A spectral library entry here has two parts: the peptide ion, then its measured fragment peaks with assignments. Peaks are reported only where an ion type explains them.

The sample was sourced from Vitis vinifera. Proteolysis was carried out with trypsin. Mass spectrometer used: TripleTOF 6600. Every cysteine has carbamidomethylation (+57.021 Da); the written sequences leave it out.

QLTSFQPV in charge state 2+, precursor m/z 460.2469
(101.070, 0.10) a1 | (120.079, 0.08) imm F | (197.127, 0.02) y2-H2O | (214.155, 0.04) a2 | (215.139, 1.00) y2 |
(235.105, 0.02) internal SF | (242.148, 0.05) b2 | (276.129, 0.05) internal FQ | (325.188, 0.03) b3-H2O | (326.169, 0.06) b3-NH3 |
(343.200, 0.04) b3 | (363.162, 0.02) internal SFQ | (430.228, 0.04) b4 | (464.207, 0.05) internal TSFQ | (559.288, 0.07) b5-H2O |
(577.295, 0.05) b5 | (687.351, 0.07) b6-H2O | (688.320, 0.03) b6-NH3 | (688.346, 0.03) b6-H2O M+1 | (705.367, 0.04) b6
Match probability: 99%

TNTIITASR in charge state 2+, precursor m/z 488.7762
(175.119, 0.04) y1 | (187.144, 0.06) internal TI-CO | (188.104, 0.07) a2 | (197.129, 0.05) internal TI-H2O | (198.086, 0.04) b2-H2O |
(199.072, 0.06) b2-NH3 | (215.139, 0.04) internal TI | (216.099, 0.46) b2 | (245.126, 0.02) y2-NH3 | (262.151, 0.03) y2 |
(289.151, 0.03) a3 | (299.136, 0.19) b3-H2O | (300.120, 0.03) b3-NH3 | (300.135, 0.02) b3-H2O M+1 | (316.164, 0.02) y3-NH3 |
(317.148, 0.26) b3 | (333.189, 0.10) y3 | (372.223, 0.04) y7-H2O++ | (402.237, 0.02) a4 | (412.221, 0.11) b4-H2O |
(413.208, 0.04) b4-NH3 | (413.217, 0.03) b4-H2O M+1 | (417.209, 0.02) y4-NH3 | (429.246, 0.05) y8-H2O++ | (429.740, 0.03) y8-NH3++ |
(430.231, 0.07) b4 | (434.238, 0.40) y4 | (479.773, 0.25) p-H2O++ | (525.304, 0.02) b5-H2O | (530.290, 0.01) y5-NH3 |
(543.315, 0.02) b5 | (547.322, 1.00) y5 | (660.407, 0.37) y6 | (761.455, 0.52) y7 | (875.506, 0.02) y8
Match probability: 99%

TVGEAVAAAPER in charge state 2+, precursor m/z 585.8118
(129.102, 0.02) internal VG-CO | (157.098, 0.02) internal VG | (159.076, 0.02) internal GE-CO | (171.112, 0.03) internal AV | (173.129, 1.00) a2 |
(175.120, 0.07) y1 | (187.071, 0.08) internal GE | (201.085, 0.02) internal EA | (201.124, 0.31) b2 | (227.108, 0.01) internal PE |
(258.108, 0.15) internal GEA | (258.146, 0.10) b3 | (286.144, 0.03) internal VGE | (357.179, 0.06) internal VGEA | (359.194, 0.03) a4 |
(369.181, 0.03) b4-H2O | (384.190, 0.09) y3-NH3 | (387.188, 0.06) b4 | (401.216, 0.13) y3 | (430.231, 0.01) a5 |
(440.216, 0.10) b5-H2O | (455.231, 0.02) y4-NH3 | (458.226, 0.06) b5 | (472.254, 0.15) y4 | (539.284, 0.07) b6-H2O |
(543.290, 0.26) y5 | (557.294, 0.03) b6 | (610.318, 0.03) b7-H2O | (614.327, 0.58) y6 | (628.338, 0.02) b7 |
(681.366, 0.02) b8-H2O | (699.369, 0.01) b8 | (713.400, 0.27) y7 | (784.432, 0.31) y8 | (913.480, 0.07) y9 |
(952.493, 0.02) y10-H2O | (970.502, 0.77) y10
Match probability: 99%